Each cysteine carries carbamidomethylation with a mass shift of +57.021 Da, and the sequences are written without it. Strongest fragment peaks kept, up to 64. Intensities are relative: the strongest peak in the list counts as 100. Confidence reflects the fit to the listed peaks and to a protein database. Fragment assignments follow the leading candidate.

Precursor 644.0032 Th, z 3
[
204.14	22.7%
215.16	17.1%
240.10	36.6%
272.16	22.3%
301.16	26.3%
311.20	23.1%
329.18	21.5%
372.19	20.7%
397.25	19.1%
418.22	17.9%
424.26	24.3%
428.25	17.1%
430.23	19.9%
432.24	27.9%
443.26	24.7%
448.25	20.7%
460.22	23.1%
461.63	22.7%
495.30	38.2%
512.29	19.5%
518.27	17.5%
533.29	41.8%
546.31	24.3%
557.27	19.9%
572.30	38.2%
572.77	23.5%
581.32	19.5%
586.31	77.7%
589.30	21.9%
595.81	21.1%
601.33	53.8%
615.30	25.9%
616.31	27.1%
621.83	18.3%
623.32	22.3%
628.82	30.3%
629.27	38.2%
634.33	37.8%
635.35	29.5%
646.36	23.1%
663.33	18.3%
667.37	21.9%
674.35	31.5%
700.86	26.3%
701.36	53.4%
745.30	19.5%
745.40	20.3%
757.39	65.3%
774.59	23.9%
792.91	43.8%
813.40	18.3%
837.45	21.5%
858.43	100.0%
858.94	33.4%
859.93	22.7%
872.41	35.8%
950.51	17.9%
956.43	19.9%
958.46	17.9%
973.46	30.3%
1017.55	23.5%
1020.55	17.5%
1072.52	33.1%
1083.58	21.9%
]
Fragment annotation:
y7 872.41
y8 973.46
y9 1072.52
y11++ 628.82
y13++ 700.86
y14++ 757.39
y15++ 792.91
y16++ 858.43
b7 674.35
y5-H2O 629.27
y8-NH3 956.43
y12-H2O++ 663.33
b5-H2O 512.29
a7 646.36
internal-SLA 272.16
internal-ALGS 329.18
Possible identities:
1. TLMALGSLAVTKN[-17.0265]DGHYR	very low, 35%
Observed mass: 1928.988 Da

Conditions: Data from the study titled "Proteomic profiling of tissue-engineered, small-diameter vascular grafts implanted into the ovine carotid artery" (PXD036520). This one is from Ovis aries. Proteomic profiling of biodegradable small-diameter tissue-engineered vascular grafts explanted from the sheep carotid artery after long-term implantation, to find molecular signatures of graft remodelling or failure. Grafts are compared with intact contralateral carotid arteries from the same animals. The digesting enzyme was trypsin. Note that the instrument was timsTOF Pro.